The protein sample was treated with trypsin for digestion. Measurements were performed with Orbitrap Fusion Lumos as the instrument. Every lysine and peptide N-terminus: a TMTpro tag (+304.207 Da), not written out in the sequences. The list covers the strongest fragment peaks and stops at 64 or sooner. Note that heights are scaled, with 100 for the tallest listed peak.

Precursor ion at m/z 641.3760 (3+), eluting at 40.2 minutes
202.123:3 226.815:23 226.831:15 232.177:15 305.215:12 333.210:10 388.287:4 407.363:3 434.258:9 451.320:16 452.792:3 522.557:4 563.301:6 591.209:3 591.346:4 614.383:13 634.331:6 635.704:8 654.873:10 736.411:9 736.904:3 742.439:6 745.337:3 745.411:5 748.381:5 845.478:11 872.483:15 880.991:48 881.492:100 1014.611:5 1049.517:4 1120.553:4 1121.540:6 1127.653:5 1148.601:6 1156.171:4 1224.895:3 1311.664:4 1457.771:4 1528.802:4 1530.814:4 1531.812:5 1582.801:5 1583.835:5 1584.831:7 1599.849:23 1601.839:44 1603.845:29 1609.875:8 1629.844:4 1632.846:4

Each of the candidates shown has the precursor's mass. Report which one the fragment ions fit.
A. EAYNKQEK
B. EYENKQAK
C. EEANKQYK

Answer: C

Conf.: confident
Assignments:
intact tag: 305.22
b(1): 434.26
y(1): 451.32
b(2): 563.30
y(2): 614.38
b(3): 634.33
prec-NH3³⁺: 635.70
b(6)²⁺: 654.87
b(7)²⁺: 736.41
y(3): 742.44
b(4): 748.38